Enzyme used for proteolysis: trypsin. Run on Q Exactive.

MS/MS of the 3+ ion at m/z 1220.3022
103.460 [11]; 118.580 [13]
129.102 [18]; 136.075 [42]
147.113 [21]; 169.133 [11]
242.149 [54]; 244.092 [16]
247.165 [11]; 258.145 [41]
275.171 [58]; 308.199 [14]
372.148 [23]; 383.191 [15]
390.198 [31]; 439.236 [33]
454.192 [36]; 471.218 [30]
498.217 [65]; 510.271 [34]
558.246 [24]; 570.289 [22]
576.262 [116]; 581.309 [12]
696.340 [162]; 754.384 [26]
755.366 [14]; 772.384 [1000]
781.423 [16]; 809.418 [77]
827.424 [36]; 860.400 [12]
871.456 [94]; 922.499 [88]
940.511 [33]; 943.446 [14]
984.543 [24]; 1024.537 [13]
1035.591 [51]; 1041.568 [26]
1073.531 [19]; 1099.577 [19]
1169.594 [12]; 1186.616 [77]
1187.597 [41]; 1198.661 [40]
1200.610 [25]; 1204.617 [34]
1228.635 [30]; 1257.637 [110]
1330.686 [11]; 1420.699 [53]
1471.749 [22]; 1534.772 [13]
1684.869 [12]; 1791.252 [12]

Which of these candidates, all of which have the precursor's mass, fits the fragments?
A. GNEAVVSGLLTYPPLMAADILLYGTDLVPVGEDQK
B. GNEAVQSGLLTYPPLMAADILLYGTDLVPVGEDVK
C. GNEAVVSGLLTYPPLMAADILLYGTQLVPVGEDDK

GNEAVVSGLLTYPPLMAADILLYGTDLVPVGEDQK, option A.

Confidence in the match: firm, 99%
Ions assigned:
ion	m/z
y1-H2O	129.102
immonium Y	136.075
y1	147.113
internal NE	244.092
y2-NH3	258.145
y2	275.171
internal PPL	308.199
b4	372.148
internal PVGE	383.191
y3	390.198
internal PPLM	439.236
b5-NH3	454.192
b5	471.218
internal PVGED	498.217
internal PPLMA	510.271
y5-H2O	558.246
b6	570.289
y5	576.262
internal PPLMAA	581.309
b8-H2O	696.340
y7-H2O	754.384
y7-NH3	755.366
y7	772.384
b9-H2O	809.418
b9	827.424
y8	871.456
b10-H2O	922.499
b10	940.511
y9	984.543
b11-NH3	1024.537
b11	1041.568
y10	1099.577
b12-H2O	1186.616
b12-NH3	1187.597
y11	1200.610
b12	1204.617
y12	1257.637
y13	1420.699